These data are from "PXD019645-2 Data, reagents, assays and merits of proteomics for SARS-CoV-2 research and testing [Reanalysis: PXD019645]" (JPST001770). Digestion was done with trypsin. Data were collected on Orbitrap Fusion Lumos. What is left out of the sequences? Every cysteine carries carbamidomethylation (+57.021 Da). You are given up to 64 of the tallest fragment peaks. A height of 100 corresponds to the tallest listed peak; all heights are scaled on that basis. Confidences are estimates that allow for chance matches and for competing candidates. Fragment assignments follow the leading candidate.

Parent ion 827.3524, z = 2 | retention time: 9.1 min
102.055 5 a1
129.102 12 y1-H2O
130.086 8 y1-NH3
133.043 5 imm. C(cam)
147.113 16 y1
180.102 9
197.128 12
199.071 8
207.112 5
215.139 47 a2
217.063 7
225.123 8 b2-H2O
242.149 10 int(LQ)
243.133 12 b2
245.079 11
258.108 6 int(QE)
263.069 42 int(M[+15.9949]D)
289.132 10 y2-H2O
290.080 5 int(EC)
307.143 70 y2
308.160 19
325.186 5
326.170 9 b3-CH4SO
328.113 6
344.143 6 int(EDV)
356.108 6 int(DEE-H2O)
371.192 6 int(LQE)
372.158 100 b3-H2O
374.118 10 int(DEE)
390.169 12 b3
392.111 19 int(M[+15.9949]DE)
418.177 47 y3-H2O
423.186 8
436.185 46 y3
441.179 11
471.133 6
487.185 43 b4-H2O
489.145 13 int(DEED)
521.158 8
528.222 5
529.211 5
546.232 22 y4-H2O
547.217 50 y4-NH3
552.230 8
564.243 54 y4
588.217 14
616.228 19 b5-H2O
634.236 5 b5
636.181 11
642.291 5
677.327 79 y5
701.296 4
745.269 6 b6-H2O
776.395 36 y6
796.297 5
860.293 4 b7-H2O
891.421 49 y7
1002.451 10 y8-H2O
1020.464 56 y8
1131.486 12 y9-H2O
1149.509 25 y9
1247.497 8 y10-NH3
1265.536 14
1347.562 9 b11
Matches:
1) ELM[+15.9949]DEEDVLQECK, 0.99
Modified residues: oxidation on M3
Molecular formula: C66H108N16O29S2
Precursor error: -0.4 ppm
Intensity explained: 85%
Bonds covered: 11 of 12
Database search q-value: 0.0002
Observed mass: 1652.690 Da